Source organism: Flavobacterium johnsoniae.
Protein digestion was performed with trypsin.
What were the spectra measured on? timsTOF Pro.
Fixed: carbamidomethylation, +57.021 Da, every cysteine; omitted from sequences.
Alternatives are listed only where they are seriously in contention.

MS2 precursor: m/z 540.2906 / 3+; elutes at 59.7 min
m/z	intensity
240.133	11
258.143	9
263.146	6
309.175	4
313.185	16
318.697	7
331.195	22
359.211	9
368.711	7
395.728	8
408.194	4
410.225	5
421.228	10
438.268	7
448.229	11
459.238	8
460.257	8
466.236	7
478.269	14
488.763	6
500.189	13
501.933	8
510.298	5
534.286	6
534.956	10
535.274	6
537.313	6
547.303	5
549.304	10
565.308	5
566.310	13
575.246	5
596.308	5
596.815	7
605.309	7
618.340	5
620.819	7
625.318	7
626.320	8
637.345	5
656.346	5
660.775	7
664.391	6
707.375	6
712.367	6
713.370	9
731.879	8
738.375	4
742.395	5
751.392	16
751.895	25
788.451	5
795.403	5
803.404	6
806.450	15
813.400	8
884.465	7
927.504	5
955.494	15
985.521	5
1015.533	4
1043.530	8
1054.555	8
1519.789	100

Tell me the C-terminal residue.
Lysine (K).

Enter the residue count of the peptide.
Residues: 16.

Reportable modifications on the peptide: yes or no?
No reportable modification.

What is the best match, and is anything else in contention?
{"VGTIGHVAATSFFPSK": "99%"}

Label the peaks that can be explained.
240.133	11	b3-H2O
258.143	9	b3
263.146	6	unassigned
309.175	4	unassigned
313.185	16	y3-H2O
318.697	7	unassigned
331.195	22	y3
359.211	9	b8-H2O++
368.711	7	unassigned
395.728	8	unassigned
408.194	4	unassigned
410.225	5	unassigned
421.228	10	unassigned
438.268	7	unassigned
448.229	11	unassigned
459.238	8	unassigned
460.257	8	y4-H2O
466.236	7	unassigned
478.269	14	y4
488.763	6	b11-H2O++
500.189	13	unassigned
501.933	8	unassigned
510.298	5	unassigned
534.286	6	precursor-H2O+++
534.956	10	unassigned
535.274	6	unassigned
537.313	6	a6
547.303	5	b6-H2O
549.304	10	unassigned
565.308	5	b6
566.310	13	unassigned
575.246	5	unassigned
596.308	5	y11++
596.815	7	y11++ iso1
605.309	7	unassigned
618.340	5	unassigned
620.819	7	unassigned
625.318	7	unassigned
626.320	8	unassigned
637.345	5	unassigned
656.346	5	unassigned
660.775	7	unassigned
664.391	6	b7
707.375	6	unassigned
712.367	6	y6
713.370	9	unassigned
731.879	8	y14++
738.375	4	unassigned
742.395	5	unassigned
751.392	16	y15-H2O++
751.895	25	y15-NH3++
788.451	5	b9-H2O
795.403	5	y7-H2O
803.404	6	unassigned
806.450	15	b9
813.400	8	y7
884.465	7	y8
927.504	5	unassigned
955.494	15	y9
985.521	5	unassigned
1015.533	4	unassigned
1043.530	8	unassigned
1054.555	8	y10
1519.789	100	y15